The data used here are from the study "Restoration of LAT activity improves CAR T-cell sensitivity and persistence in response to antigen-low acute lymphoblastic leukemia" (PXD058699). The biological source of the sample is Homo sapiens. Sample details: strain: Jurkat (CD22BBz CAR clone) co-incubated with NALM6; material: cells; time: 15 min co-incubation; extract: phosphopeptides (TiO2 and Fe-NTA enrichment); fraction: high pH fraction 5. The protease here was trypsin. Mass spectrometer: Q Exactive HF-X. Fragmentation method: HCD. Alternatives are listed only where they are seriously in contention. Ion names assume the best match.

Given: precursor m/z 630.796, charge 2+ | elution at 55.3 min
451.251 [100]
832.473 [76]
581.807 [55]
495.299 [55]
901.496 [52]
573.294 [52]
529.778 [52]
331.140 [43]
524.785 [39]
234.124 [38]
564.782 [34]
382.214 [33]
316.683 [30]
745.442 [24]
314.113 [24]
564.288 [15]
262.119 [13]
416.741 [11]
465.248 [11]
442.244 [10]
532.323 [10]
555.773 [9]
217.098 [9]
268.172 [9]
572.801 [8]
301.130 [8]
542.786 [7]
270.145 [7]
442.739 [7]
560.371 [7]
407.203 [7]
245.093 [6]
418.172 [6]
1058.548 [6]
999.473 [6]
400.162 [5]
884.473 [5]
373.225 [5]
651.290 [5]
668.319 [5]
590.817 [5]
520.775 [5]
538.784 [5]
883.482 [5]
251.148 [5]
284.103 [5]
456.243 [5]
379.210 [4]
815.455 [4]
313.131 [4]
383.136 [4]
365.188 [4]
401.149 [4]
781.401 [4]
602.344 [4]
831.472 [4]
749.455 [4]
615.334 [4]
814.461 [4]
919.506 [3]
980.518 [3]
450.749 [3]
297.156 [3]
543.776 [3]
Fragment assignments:
- 268.172: y_2
- 382.214: y_3
- 495.299: y_4
- 316.683: y_5++
- 745.442: y_6
- 373.225: y_6++
- 832.473: y_7
- 416.741: y_7++
- 999.473: y_8
- 262.119: b_2
- 251.148: y_2-NH3
- 365.188: y_3-NH3
- 615.334: y_5-NH3
- 814.461: y_7-H2O
- 815.455: y_7-NH3
- 901.496: y_8-H3PO4
- 451.251: y_8-H3PO4++
- 524.785: y_9-H3PO4++
- 245.093: b_2-NH3
- 331.140: b_3-H3PO4
- 418.172: b_4-H3PO4
- 668.319: b_6-H3PO4
- 781.401: b_7-H3PO4
- 234.124: a_2
- 581.807: precursor-H3PO4++
Match: NFS[Phospho]SLHLNSR[Label:13C(6)]
Match probability: 99%
Competing matches: none close
Mods: phosphorylation on S3 and a heavy SILAC label on R10
Matched intensity: 63%
Bonds covered: 7 of 9
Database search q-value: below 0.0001
Protein: Mitogen-activated protein kinase kinase kinase 20 (MAP3K20, Q9NYL2)
Residues: 646-655
Neutral mass: 1259.577 Da
Order not shown by the fragments: N1-F2, S9-R10